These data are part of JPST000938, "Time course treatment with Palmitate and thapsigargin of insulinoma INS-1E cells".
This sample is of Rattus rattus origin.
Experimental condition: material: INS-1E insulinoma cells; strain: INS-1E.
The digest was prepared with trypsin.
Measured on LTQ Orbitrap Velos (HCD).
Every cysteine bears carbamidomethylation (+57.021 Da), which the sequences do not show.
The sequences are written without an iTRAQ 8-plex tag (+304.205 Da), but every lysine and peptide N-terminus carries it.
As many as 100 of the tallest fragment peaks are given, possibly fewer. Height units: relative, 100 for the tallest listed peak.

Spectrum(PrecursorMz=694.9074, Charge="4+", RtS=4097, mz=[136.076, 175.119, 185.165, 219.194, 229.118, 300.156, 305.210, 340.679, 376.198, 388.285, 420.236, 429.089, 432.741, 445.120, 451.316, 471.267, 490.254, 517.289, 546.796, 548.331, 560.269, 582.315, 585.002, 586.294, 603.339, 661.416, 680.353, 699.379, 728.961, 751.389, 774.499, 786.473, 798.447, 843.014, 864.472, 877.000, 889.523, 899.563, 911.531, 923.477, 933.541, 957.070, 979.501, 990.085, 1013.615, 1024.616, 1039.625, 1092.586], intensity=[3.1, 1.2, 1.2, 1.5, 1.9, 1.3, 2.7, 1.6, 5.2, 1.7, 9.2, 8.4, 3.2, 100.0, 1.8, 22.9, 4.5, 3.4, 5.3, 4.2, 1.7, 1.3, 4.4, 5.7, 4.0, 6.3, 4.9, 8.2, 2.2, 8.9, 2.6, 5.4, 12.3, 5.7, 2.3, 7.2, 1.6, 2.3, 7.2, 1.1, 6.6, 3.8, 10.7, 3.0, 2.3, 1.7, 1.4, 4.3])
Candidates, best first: {"DPYALDLIDKLLVLDPAQR": "99%"}
PTMs: only the fixed ones
Calculated mass: 2775.5996 Da
Precursor error: +0.3 ppm
Matched intensity: 53%
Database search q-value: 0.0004
Protein match: Cyclin-dependent kinase 9 (Cdk9, Q641Z4)
Residues: 285-303
Measured neutral mass: 2775.600 Da
Order not fixed by the main ion series: P16-Q18
Interpreted peaks: 136.076 = imm. Y; 175.119 = y1; 229.118 = LD internal; 300.156 = ALD internal; 305.210 = intact tag; 420.236 = b1; 471.267 = y4; 517.289 = b2; 548.331 = DK internal; 560.269 = PYALD internal; 586.294 = y5; 661.416 = IDK internal; 680.353 = b3; 699.379 = y6; 728.961 = y10(2+); 751.389 = b4; 774.499 = LIDK internal; 786.473 = y11(2+); 798.447 = y7; 843.014 = y12(2+); 864.472 = b5; 877.000 = b10(2+); 899.563 = y13(2+); 911.531 = y8; 933.541 = b11(2+); 957.070 = y14(2+); 979.501 = b6; 990.085 = b12(2+); 1013.615 = y15(2+); 1024.616 = y9; 1039.625 = b13(2+); 1092.586 = b7